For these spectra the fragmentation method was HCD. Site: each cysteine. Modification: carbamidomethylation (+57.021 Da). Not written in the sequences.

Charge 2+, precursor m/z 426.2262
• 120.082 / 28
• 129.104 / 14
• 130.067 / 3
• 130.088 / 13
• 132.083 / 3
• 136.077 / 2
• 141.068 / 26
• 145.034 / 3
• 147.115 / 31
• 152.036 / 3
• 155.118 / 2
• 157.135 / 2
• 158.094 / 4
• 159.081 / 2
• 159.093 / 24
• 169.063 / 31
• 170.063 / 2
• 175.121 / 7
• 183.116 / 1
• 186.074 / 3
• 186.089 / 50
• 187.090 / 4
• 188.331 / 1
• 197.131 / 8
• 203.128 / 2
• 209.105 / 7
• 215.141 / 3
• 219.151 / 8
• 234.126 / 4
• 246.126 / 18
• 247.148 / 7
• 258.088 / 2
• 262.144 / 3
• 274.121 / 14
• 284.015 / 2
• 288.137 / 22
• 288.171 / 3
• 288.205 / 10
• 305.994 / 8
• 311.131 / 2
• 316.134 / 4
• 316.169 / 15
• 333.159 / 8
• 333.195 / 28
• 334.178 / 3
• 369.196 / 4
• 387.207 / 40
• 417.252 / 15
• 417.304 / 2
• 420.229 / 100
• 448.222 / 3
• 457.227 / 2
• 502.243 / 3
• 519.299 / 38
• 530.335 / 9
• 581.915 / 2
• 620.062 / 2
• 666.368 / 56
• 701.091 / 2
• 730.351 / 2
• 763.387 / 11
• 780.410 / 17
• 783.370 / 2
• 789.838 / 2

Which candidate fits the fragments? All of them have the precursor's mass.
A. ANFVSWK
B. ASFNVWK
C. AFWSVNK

A, that is, ANFVSWK. Looking at matched b and y ions, we get 8 for A, 3 for B and 2 for C.

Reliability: 0.99
Peaks accounted for:
  120.082 imm(F)
  129.104 y1-18
  130.088 y1-17
  147.115 y1
  158.094 a2
  159.093 imm(W)
  169.063 b2-17
  186.089 b2
  219.151 internal-FV-28
  246.126 internal-SW-28
  247.148 internal-FV
  274.121 internal-SW
  316.134 b3-17
  316.169 y2-17
  333.159 b3
  333.195 y2
  334.178 internal-FVS
  420.229 y3
  448.222 internal-NFVS
  519.299 y4
  666.368 y5
  763.387 y6-17
  780.410 y6